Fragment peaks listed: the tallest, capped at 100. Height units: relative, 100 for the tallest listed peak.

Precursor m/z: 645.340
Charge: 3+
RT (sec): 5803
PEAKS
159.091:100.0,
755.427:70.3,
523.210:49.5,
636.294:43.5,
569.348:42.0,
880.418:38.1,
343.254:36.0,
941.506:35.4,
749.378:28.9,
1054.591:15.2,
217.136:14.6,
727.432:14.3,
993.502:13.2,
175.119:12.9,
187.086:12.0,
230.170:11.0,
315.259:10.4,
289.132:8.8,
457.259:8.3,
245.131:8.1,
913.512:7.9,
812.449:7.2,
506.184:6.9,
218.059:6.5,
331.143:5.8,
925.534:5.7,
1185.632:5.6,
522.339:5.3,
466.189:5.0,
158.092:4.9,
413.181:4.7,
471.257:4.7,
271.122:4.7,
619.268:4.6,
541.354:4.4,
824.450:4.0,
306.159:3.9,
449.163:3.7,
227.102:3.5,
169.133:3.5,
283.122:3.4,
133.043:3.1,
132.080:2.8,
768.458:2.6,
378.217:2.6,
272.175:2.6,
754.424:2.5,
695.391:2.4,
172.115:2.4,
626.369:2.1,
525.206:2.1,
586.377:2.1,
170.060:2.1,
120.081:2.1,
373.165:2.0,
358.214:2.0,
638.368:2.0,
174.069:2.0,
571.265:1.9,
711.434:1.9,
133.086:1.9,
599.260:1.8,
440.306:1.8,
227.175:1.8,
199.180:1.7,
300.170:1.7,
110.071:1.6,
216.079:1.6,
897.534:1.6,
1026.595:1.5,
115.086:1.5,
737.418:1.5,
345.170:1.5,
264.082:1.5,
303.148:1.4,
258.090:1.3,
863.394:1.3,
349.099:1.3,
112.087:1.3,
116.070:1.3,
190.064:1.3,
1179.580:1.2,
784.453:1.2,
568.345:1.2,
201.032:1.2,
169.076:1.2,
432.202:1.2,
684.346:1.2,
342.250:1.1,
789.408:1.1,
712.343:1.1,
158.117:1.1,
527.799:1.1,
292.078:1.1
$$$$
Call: (tmt)-IPEWWLMILGC(cam)MR (confidence 0.99)
Monoisotopic mass: 1932.9979 Da | Matched intensity: 85% | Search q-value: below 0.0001 | Order not shown by the fragments: none
Assignments: {"175.12": "y1", "306.16": "y2", "466.19": "y3", "523.21": "y4", "636.29": "y5", "749.38": "y6", "880.42": "y7", "993.50": "y8", "1179.58": "y9", "343.25": "b1", "440.31": "b2", "569.35": "b3", "755.43": "b4", "941.51": "b5", "1054.59": "b6", "1185.63": "b7", "158.09": "y1-NH3", "289.13": "y2-NH3", "449.16": "y3-NH3", "506.18": "y4-NH3", "619.27": "y5-NH3", "863.39": "y7-NH3", "432.20": "y7-NH3++", "737.42": "b4-H2O", "315.26": "a1", "541.35": "a3", "727.43": "a4", "913.51": "a5", "1026.60": "a6", "190.06": "int(GC(cam)-CO)", "199.18": "int(IL-CO)", "217.14": "int(LM-CO)", "218.06": "int(GC(cam))", "227.10": "int(PE)", "227.18": "int(IL)", "245.13": "int(LM)", "264.08": "int(C(cam)M-CO)", "272.18": "int(WL-CO)", "292.08": "int(C(cam)M)", "300.17": "int(WL)", "331.14": "int(LGC(cam))", "345.17": "int(WW-CO)", "349.10": "int(GC(cam)M)", "358.21": "int(LMI)", "373.17": "int(WW)", "413.18": "int(PEW)", "599.26": "int(PEWW)", "712.34": "int(PEWWL)", "112.09": "imm(R-NH3)", "133.04": "imm(C(cam))", "159.09": "imm(W)", "230.17": "whole tag"}

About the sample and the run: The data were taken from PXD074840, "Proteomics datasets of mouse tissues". The sample was obtained from Mus musculus. Sample details: strain: C57BL/6N; sex: male and female mixed in TMT set. enzyme=trypsin. These are HCD spectra acquired on Orbitrap Exploris 240.